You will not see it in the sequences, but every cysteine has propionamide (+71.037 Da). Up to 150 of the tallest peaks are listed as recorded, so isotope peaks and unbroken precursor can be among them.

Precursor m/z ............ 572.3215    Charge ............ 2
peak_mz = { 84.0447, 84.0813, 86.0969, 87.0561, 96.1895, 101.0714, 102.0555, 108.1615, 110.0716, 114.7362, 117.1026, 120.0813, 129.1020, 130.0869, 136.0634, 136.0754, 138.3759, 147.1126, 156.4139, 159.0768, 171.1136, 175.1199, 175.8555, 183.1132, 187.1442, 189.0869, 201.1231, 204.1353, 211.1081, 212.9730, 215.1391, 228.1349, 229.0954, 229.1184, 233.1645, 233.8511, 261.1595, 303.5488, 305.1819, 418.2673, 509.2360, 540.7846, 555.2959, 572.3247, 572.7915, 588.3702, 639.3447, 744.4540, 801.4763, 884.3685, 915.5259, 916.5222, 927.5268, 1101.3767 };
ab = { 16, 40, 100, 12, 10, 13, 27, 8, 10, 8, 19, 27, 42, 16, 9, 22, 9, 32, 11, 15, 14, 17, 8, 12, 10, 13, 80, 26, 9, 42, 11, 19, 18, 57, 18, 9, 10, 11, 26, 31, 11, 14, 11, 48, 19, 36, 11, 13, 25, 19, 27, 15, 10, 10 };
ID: VENGGVAVLTGK
Match confidence: 0.99
Not ruled out: n/a
Mods: none; Elemental formula: C49H86N14O17; Theoretical neutral mass: 1142.6295 Da; Error: -1.0 ppm; Bond coverage: 8 of 11; Protein match: Apoptosis-inducing factor 1, mitochondrial (AIFM1, A0AAA9SP56); Residues: 220-231; Order not fixed by the main ion series: V1-E2, G5-V6, A7-V8
What each peak is: 147.1126 (y1); 204.1353 (y2); 305.1819 (y3); 418.2673 (y4); 588.3702 (y6); 744.4540 (y8); 801.4763 (y9); 915.5259 (y10); 229.1184 (b2); 129.1020 (y1-H2O); 130.0869 (y1-NH3); 211.1081 (b2-H2O); 201.1231 (a2); 572.3247 (p 2+); 159.0768 (int TG); 171.1136 (int VA); 187.1442 (int LT-CO); 215.1391 (int LT); 228.1349 (int GVA); 229.0954 (int NGG); 84.0447 (E-H2O immonium); 84.0813 (K-NH3 immonium); 86.0969 (L/I immonium); 87.0561 (N immonium); 102.0555 (E immonium); 916.5222 (y10 M+1)

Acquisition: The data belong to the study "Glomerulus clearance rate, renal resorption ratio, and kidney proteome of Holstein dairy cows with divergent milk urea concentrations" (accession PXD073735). Source organism: Bos taurus. Sample details: strain: German Holstein; material: kidney cortex and medulla; medium: total mixed ration, 15% crude protein. Peptides were produced with trypsin as the protease. Recorded on Q Exactive HF.